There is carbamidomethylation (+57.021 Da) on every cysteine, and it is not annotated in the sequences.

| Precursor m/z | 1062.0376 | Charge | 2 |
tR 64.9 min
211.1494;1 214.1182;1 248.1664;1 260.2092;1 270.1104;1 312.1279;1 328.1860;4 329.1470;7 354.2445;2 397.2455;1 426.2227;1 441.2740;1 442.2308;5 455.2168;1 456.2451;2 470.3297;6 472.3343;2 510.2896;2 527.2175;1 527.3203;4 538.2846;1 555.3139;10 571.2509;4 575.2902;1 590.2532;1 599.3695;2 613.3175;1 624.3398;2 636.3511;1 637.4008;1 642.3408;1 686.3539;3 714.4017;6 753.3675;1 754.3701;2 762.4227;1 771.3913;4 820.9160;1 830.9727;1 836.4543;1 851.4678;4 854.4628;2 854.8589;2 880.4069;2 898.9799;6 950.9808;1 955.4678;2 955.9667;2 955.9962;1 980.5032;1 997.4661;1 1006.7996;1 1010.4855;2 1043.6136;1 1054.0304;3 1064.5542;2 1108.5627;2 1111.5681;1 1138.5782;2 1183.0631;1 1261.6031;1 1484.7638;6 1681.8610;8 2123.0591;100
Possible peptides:
#1 NVDLLSEMLQEHDEPILK	99%
Elemental formula: C92H151N23O32S
Mass error: -0.5 ppm
Share of listed intensity explained: 71%
Bonds covered: 12 of 17
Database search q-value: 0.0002
Measured neutral mass: 2122.061 Da
Order not shown by the fragments: N1-V2, M8-L9, P15-K18
Peak annotations:
- 214.1182: b(2)
- 328.1860: int(VDL)
- 329.1470: b(3)
- 442.2308: b(4)
- 455.2168: int(DEPI)
- 470.3297: y(4)
- 527.3203: a(5)
- 538.2846: b(5)-NH3
- 555.3139: b(5)
- 599.3695: y(5)
- 624.3398: b(6)-H2O
- 642.3408: b(6)
- 714.4017: y(6)
- 753.3675: b(7)-H2O
- 754.3701: b(7)-NH3
- 771.3913: b(7)
- 851.4678: y(7)
- 955.4678: y(16)^2+
- 955.9667: y(16)^2+ isotope
- 980.5032: y(8)
- 1108.5627: y(9)
- 1681.8610: y(14)
- 2123.0591: precursor

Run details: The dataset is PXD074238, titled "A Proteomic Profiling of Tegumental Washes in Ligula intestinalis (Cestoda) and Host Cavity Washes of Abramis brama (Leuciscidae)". Sample conditions: extract: PBS wash with protease inhibitors. The digest was prepared with trypsin. Instrument for these spectra: timsTOF Pro.